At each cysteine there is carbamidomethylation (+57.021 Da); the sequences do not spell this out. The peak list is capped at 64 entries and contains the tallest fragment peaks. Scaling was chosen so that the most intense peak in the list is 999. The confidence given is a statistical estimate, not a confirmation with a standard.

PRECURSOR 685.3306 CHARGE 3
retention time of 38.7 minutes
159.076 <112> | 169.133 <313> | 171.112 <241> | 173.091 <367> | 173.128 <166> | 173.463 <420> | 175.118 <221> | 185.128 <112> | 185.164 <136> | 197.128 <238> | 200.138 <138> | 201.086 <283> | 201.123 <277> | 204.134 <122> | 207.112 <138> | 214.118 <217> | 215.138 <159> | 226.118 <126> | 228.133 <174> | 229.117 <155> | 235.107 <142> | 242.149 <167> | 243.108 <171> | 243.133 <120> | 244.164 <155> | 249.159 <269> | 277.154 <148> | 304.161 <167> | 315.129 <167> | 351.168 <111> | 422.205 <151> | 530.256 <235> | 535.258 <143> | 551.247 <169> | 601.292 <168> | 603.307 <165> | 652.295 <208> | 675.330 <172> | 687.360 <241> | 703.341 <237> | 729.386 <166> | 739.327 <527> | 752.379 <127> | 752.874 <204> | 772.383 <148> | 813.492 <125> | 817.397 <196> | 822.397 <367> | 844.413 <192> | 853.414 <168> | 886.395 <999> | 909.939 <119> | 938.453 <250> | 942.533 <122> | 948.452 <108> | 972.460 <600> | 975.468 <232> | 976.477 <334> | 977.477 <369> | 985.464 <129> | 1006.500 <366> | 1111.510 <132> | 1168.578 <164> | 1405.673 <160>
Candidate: AESLKDVNDPVFSTEAM[+15.9949]GK - almost certain
Modifications: oxidation on M17
Formula: C87H140N22O33S
Error: +1.3 ppm
Intensity explained: 32%
Bonds covered: 10 of 18
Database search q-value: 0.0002
Order not fixed by the main ion series: A1-E2, S3-D9, G18-K19
Ions assigned:
| m/z | ion |
|---|---|
| 886.395 | y8 |
| 972.460 | b9 |
| 739.327 | y7 |
| 173.091 | a2 |
| 822.397 | y8-CH4SO |
| 201.086 | b2 |
| 652.295 | y6 |
| 675.330 | y7-CH4SO |
| 551.247 | y5 |
| 1168.578 | b11 |
| 422.205 | y4 |
| 535.258 | b10++ |
| 985.464 | y9 |
| 204.134 | y2 |
| 351.168 | y3 |

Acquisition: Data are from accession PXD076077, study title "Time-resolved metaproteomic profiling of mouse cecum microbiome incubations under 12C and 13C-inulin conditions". Digest: trypsin. The spectra come from Orbitrap Fusion, and fragmentation was by HCD.